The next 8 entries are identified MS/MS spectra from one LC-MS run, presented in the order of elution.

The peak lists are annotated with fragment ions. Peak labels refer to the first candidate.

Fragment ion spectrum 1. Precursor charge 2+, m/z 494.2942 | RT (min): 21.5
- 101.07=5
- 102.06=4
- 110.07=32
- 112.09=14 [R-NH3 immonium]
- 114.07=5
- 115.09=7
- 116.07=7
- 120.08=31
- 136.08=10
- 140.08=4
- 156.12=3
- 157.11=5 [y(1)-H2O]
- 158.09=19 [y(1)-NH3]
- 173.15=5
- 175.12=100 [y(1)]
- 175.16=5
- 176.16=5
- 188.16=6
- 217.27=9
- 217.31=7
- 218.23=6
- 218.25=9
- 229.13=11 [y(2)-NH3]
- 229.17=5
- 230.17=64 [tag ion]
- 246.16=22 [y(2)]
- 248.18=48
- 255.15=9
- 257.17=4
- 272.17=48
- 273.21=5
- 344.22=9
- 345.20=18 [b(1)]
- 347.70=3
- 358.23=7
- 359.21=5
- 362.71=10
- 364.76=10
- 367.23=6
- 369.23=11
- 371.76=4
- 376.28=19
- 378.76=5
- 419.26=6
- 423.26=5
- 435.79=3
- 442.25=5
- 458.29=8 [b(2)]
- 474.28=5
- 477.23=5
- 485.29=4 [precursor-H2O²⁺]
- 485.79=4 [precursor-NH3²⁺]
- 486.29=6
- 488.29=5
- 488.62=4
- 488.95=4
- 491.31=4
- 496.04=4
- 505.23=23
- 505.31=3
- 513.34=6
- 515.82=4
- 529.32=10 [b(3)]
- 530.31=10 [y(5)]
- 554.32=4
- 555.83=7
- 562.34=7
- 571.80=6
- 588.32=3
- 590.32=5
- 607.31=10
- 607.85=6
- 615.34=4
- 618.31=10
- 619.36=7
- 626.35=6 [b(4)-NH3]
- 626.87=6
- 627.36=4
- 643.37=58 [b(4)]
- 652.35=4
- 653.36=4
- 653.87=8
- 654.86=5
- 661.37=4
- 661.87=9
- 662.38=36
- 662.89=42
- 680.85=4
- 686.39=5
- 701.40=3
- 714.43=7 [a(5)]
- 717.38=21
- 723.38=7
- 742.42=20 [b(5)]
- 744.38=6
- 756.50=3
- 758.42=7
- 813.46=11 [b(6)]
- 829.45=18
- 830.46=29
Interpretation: [+229.1629]-DLANVAR (confidence 0.90)
Error: +2.7 ppm
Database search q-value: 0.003
Taxon: Rattus norvegicus

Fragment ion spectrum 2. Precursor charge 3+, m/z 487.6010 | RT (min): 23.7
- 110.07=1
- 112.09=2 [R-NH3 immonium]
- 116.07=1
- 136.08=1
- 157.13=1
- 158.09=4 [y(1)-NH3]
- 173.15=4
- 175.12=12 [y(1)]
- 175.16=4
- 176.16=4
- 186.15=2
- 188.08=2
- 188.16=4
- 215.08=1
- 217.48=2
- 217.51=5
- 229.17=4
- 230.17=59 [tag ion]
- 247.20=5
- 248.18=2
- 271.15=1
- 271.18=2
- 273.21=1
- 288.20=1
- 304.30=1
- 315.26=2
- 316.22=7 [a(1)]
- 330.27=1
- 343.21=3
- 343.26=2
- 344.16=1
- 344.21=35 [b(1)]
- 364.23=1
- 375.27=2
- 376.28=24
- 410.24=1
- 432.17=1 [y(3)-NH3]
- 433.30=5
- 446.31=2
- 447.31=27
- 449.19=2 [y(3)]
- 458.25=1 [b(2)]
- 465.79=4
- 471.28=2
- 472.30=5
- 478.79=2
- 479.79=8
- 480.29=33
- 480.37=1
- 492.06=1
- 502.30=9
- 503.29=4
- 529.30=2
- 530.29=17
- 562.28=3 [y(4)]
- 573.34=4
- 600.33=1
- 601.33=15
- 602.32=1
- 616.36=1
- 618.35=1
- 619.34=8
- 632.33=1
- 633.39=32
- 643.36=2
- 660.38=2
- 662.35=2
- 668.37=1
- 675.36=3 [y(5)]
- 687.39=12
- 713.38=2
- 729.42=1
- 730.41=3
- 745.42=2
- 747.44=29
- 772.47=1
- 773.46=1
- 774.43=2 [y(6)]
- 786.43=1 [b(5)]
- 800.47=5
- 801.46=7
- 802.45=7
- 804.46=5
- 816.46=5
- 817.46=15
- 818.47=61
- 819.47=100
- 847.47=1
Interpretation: [+229.1629]-NNTQVLINC[+57.0215]R (confidence 0.90)
Error: +3.0 ppm
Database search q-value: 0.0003
Taxon: Rattus norvegicus

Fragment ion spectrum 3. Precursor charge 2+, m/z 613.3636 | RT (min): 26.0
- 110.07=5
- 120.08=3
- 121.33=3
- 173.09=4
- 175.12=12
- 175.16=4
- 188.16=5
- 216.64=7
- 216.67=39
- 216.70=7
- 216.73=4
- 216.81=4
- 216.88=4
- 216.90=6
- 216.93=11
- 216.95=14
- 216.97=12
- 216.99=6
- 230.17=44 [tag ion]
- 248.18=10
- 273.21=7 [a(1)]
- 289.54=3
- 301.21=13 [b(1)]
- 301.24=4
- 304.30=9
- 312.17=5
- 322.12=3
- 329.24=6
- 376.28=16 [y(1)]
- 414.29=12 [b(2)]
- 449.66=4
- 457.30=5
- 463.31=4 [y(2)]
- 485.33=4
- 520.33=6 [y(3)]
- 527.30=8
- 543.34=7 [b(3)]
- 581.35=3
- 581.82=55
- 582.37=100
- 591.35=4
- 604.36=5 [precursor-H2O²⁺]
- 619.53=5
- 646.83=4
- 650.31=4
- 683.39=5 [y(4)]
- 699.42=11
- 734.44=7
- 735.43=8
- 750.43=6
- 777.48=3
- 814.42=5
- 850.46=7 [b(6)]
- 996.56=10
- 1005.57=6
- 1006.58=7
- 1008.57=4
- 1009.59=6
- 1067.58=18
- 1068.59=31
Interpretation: [+229.1629]-ALEYGSK[+229.1629] (confidence 0.90)
Error: +0.5 ppm
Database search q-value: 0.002
Taxon: Rattus norvegicus

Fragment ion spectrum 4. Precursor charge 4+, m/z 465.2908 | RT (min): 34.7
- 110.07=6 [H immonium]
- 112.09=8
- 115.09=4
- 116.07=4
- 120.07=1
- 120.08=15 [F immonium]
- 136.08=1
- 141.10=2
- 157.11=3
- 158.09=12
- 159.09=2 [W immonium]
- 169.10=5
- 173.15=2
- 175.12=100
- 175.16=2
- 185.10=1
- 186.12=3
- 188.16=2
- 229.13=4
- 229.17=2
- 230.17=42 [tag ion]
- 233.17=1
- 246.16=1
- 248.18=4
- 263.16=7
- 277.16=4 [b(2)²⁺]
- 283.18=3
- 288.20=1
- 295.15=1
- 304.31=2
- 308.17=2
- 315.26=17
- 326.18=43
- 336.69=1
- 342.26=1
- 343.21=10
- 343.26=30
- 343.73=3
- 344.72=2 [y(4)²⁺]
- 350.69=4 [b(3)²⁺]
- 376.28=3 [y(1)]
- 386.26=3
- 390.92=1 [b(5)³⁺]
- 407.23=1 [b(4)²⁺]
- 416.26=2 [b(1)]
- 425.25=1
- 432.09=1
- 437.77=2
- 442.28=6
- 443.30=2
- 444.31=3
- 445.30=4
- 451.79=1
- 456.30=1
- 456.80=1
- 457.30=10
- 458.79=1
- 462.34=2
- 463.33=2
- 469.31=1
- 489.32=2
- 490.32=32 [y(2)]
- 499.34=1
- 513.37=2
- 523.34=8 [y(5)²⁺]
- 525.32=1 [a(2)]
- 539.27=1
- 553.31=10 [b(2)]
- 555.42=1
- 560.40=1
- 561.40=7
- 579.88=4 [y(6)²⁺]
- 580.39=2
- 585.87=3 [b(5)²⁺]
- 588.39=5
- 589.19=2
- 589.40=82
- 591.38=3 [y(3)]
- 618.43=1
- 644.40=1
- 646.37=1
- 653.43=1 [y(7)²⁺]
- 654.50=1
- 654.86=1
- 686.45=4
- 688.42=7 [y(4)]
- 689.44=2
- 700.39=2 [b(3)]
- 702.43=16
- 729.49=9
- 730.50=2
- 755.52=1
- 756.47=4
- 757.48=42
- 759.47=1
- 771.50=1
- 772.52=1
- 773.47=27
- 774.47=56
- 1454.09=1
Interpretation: [+229.1629]-WHFIK[+229.1629]PTNK[+229.1629] (confidence 0.90)
Error: +5.8 ppm
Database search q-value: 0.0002

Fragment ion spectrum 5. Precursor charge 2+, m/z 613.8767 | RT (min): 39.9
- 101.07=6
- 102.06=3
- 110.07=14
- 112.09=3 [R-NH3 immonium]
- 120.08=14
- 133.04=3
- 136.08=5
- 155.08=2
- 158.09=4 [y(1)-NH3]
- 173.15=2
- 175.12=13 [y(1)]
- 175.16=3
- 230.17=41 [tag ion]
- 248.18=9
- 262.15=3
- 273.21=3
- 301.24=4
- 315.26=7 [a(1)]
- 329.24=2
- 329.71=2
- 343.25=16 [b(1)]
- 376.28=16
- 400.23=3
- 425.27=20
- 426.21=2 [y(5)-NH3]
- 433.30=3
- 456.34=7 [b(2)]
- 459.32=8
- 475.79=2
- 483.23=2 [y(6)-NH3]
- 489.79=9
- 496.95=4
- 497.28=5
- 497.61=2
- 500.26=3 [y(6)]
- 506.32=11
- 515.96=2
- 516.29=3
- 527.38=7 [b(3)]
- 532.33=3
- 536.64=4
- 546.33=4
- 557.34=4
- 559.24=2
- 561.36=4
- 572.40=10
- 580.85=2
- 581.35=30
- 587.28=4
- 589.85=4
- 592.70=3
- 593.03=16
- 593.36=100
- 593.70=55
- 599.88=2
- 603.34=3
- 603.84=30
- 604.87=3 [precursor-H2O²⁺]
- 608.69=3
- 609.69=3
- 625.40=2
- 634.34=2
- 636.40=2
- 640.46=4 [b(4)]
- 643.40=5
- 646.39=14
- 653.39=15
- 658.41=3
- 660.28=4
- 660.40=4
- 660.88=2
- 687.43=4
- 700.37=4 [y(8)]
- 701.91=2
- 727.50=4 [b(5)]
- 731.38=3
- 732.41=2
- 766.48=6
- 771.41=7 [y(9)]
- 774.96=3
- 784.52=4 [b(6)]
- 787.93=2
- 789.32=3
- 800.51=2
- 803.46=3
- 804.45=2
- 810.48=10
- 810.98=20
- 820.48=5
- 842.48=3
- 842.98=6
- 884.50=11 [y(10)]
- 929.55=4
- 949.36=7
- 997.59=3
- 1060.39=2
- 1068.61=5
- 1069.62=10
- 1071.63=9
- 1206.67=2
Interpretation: [+229.1629]-LLALSGPGGGR (confidence 0.90)
Error: +3.5 ppm
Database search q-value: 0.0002
Taxon: Rattus norvegicus

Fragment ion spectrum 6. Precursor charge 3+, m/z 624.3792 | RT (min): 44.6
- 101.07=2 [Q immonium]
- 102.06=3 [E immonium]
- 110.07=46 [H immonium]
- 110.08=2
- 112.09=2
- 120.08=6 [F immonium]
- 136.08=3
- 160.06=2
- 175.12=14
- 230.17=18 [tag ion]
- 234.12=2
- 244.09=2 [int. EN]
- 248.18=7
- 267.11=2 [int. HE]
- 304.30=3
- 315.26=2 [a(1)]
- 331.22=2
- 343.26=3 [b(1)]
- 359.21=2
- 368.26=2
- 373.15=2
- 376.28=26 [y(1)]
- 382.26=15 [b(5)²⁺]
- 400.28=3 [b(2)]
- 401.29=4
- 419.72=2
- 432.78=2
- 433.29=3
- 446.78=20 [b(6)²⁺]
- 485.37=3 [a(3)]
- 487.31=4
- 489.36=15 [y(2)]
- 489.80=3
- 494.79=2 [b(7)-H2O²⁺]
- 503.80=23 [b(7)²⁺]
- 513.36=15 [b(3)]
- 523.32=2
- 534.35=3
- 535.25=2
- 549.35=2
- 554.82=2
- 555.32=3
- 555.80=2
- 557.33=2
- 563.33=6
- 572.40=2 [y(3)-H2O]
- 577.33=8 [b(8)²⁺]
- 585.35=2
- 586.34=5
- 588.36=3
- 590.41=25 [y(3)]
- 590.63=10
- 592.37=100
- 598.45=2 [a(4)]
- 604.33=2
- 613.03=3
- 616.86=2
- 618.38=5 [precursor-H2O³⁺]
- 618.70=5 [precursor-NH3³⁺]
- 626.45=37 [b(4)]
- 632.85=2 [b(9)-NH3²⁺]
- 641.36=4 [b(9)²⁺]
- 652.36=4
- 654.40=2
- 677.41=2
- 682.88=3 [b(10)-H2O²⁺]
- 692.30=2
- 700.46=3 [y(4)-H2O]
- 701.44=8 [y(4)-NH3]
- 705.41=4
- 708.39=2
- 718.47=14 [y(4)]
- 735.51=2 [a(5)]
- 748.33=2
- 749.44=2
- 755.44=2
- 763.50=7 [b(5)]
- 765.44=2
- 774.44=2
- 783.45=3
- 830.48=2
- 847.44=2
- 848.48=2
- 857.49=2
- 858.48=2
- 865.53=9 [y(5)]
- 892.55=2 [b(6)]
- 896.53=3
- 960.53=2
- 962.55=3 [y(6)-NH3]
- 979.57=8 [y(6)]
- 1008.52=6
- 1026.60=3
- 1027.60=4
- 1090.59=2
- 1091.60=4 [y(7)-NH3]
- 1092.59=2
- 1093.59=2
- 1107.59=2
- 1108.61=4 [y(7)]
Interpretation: [+229.1629]-IGILHENFQTLK[+229.1629] (confidence 0.99)
Error: +4.0 ppm
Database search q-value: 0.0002
Taxon: Rattus norvegicus

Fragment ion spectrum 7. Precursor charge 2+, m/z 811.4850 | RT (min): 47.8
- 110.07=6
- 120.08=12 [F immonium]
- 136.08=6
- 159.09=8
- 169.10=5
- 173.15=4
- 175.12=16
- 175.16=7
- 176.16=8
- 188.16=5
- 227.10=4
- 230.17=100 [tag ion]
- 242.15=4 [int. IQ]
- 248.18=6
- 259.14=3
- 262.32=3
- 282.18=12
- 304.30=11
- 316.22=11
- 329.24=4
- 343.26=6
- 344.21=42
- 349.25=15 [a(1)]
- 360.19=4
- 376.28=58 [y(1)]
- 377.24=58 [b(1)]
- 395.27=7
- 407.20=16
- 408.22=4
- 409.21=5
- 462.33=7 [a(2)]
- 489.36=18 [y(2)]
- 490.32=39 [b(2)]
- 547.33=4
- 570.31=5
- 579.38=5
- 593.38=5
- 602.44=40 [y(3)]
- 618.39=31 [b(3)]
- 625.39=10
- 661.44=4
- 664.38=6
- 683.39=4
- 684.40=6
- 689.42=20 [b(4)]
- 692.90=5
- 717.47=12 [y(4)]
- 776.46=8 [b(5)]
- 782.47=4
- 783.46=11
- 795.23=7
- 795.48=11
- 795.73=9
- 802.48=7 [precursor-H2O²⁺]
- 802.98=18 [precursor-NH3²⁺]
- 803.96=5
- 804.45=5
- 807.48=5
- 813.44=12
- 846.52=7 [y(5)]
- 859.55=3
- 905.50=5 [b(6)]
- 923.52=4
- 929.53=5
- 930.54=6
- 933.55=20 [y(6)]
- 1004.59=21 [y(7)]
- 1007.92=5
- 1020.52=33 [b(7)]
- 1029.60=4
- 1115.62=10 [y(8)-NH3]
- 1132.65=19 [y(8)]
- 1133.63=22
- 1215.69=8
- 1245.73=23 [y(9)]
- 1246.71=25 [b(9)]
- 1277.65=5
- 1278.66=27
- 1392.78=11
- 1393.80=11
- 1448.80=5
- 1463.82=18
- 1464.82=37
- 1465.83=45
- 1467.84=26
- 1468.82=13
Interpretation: [+229.1629]-FIQASEDLLK[+229.1629] (confidence 0.99)
Error: +3.8 ppm
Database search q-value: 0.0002
Taxon: Rattus norvegicus
Probable co-eluting peptide: [+229.1629]-NPEIVFVADMTR (2+, m/z 810.94): y(1) 175.12, b(3) 570.31, b(4) 683.39, b(5) 782.47, b(6) 929.53

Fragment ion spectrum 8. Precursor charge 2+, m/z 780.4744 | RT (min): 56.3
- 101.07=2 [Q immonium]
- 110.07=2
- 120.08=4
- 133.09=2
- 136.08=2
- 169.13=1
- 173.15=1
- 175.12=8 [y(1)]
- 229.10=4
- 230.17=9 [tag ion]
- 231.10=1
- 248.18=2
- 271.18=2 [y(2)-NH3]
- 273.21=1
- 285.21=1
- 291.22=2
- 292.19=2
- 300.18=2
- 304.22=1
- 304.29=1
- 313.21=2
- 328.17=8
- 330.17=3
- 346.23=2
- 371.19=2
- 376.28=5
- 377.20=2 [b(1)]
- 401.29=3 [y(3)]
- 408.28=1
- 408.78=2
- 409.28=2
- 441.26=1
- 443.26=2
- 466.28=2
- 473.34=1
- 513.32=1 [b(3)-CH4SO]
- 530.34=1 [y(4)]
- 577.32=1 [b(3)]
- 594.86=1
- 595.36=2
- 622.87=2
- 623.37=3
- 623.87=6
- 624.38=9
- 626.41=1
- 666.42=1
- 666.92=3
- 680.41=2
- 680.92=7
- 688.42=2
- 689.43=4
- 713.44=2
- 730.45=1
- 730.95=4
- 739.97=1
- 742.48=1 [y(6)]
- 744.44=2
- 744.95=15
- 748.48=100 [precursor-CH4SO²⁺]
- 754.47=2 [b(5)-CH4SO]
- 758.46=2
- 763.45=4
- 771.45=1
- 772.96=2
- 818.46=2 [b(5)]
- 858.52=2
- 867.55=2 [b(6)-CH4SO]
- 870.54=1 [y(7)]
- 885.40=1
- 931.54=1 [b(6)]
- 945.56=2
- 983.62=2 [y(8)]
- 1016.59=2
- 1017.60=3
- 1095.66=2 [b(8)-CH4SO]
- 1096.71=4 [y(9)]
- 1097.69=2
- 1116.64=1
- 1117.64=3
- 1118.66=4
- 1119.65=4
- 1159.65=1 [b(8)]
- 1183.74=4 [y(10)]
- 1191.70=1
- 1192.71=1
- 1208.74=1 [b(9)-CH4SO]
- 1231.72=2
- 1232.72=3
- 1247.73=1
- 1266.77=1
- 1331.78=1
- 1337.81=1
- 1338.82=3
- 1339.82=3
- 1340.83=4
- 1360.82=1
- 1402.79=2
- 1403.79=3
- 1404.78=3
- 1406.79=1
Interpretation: [+229.1629]-M[+15.9949]SLLQLVEILR (confidence 0.90)
Error: +1.5 ppm
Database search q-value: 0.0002
Taxon: Rattus norvegicus

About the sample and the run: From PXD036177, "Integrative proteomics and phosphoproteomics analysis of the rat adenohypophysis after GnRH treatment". The sample originates from Rattus norvegicus. Recorded for this sample: material: adenohypophysis; multiplexed conditions: negative control and GnRH (gonadorelin) treated. The protease used was trypsin. Acquisition details: instrument Q Exactive HF, fragmentation HCD.